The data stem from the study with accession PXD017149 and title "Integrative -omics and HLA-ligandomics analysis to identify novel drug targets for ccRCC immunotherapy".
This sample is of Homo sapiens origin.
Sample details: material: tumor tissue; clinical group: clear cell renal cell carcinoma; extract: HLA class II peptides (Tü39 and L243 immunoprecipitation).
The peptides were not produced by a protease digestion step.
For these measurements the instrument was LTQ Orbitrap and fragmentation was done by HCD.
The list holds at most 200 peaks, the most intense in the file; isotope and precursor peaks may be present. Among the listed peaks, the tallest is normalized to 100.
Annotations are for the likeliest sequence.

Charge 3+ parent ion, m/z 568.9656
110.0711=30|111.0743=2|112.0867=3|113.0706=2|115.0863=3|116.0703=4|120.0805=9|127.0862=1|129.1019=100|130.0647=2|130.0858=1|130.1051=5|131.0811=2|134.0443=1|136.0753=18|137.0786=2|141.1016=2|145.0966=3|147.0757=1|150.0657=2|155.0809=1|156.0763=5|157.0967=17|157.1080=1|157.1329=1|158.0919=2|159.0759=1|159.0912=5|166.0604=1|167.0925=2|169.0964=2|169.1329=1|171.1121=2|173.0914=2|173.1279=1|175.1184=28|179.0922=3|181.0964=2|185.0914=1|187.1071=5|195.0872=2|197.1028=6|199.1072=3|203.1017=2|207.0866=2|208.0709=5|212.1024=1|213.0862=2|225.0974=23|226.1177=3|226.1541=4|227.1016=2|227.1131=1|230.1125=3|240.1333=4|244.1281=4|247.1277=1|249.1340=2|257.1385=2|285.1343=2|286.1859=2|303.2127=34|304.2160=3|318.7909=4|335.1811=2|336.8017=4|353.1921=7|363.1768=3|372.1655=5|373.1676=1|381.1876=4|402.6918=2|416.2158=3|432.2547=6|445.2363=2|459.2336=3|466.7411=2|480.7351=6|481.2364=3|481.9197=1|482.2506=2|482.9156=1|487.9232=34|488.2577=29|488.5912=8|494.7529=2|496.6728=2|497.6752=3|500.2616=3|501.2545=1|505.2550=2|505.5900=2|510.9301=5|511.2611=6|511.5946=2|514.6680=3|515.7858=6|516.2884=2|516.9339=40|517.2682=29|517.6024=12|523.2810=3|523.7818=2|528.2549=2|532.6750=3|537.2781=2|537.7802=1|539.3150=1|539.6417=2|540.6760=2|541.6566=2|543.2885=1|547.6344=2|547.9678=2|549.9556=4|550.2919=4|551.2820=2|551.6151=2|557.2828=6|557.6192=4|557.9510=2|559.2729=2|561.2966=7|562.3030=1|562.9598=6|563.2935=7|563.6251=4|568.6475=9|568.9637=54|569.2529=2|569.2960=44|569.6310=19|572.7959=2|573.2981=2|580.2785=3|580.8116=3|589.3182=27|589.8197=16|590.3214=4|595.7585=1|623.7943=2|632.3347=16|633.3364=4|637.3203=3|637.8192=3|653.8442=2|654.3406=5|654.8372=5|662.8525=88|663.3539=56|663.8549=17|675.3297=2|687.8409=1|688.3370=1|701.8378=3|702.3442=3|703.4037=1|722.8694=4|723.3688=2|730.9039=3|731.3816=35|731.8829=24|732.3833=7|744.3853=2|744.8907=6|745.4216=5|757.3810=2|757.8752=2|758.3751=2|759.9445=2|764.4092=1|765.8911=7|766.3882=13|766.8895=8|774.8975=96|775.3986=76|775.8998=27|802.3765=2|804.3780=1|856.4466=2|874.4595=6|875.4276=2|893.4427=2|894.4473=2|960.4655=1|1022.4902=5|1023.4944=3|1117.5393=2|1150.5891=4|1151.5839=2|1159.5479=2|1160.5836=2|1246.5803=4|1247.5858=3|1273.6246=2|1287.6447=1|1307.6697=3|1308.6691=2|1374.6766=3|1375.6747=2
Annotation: y1+ 175.1184, y2+ 303.2127, y3+ 432.2547, y4+ 561.2966, y5+ 632.3347, y6+ 745.4216, y7+ 874.4595, y8++ 515.7858, y9++ 589.3182, y10++ 662.8525, y11++ 731.3816, y11+++ 487.9232, y12++ 774.8975, y12+++ 516.9339, y13+++ 549.9556, b2+ 157.0967, b3+ 244.1281, b4+ 381.1876, b5+ 528.2549, b6+ 675.3297, b7++ 416.2158, b8+ 960.4655, b8++ 480.7351, b9++ 537.2781, b10++ 572.7959, b11+ 1273.6246, b11++ 637.3203, b12++ 701.8378, b13++ 765.8911, y1-H2O+ 157.1080, y1-NH3+ 158.0919, y2-NH3+ 286.1859, y4-H2O+ 543.2885, y7-H2O+ 856.4466, y10-NH3+ 1307.6697, y10-H2O++ 653.8442, y10-NH3++ 654.3406, y11-NH3++ 722.8694, y12-NH3++ 766.3882, b3-H2O+ 226.1177, b4-H2O+ 363.1768, b13-NH3++ 757.3810, a2+ 129.1019, a4+ 353.1921, a5+ 500.2616, parent-H2O+++ 562.9598, parent-NH3+++ 563.2935, parent+++ 568.9637, int(VS-H2O) 169.0964, int(VS) 187.1071, int(SH-CO) 197.1028, int(SH-H2O) 207.0866, int(SH) 225.0974, int(HF-CO) 257.1385, int(HF) 285.1343, int(SHF) 372.1655, Imm-H 110.0711, Imm-R-NH3 112.0867, Imm-F 120.0805, Imm-H 13C 111.0743, a2+ 13C 130.1051, y2+ 13C 304.2160, int(SHF) 13C 373.1676, b8++ 13C 481.2364, y11+++ 13C 488.2577, y11+++ 13C2 488.5912, y8++ 13C 516.2884, y12+++ 13C 517.2682, y12+++ 13C2 517.6024, b9++ 13C 537.7802, y13+++ 13C 550.2919, y4+ 13C 562.3030, parent-NH3+++ 13C 563.6251, parent+++ 13C 569.2960, parent+++ 13C2 569.6310, b10++ 13C 573.2981, y9++ 13C 589.8197, y9++ 13C2 590.3214, y5+ 13C 633.3364, b11++ 13C 637.8192, y10-NH3++ 13C 654.8372, y10++ 13C 663.3539, y10++ 13C2 663.8549, b12++ 13C 702.3442, y11-NH3++ 13C 723.3688, y11++ 13C 731.8829, y11++ 13C2 732.3833, y12-NH3++ 13C 766.8895, y12++ 13C 775.3986, y12++ 13C2 775.8998, y10-NH3+ 13C 1308.6691
Top candidate: GVSHFFRELAEEKR
Reliability: very high
Not ruled out: -
Formula: C76H117N23O22; Theoretical neutral mass: 1703.8744 Da; Explained intensity: 81%; Bond coverage: 13 of 13; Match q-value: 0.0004; From protein: Ferritin light chain (FTL, P02792); Protein's organism: Homo sapiens; Observed mass: 1703.875 Da; Order not fixed by the main ion series: none